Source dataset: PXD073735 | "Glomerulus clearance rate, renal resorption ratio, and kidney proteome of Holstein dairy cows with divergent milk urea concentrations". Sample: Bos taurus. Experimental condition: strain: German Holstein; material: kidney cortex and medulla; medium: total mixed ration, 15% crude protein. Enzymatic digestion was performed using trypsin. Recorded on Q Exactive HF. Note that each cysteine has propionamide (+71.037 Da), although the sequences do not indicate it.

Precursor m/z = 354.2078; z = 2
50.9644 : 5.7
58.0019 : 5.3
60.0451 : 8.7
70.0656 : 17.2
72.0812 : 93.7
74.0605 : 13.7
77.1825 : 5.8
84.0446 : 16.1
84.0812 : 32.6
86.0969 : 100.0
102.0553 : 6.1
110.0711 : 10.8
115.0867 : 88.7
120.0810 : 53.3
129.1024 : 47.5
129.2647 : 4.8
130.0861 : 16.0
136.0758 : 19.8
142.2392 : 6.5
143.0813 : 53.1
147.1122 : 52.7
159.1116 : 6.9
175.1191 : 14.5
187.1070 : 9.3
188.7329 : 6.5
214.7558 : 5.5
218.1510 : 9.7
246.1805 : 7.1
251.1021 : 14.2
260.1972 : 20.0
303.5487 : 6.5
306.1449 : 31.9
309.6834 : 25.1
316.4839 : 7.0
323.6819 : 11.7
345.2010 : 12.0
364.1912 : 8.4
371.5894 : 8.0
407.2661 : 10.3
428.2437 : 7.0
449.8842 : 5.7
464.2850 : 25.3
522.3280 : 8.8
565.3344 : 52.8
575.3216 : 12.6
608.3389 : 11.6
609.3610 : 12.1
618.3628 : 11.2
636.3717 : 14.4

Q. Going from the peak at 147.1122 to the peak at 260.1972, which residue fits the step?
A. The spacing of 113.0850 matches leucine or isoleucine (L/I), whose residue mass is 113.0841.

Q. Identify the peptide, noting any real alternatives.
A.
1) AATGFLK - 0.99

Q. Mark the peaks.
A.
147.1122  y1
260.1972  y2
407.2661  y3
464.2850  y4
565.3344  y5
636.3717  y6
143.0813  b2
129.1024  y1-H2O
130.0861  y1-NH3
618.3628  y6-H2O
309.6834  y6-H2O 2+
115.0867  a2
345.2010  precursor-H2O 2+
306.1449  internal TGF
74.0605  immonium T
84.0812  immonium K-NH3
86.0969  immonium L/I
120.0810  immonium F

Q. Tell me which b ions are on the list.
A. b2.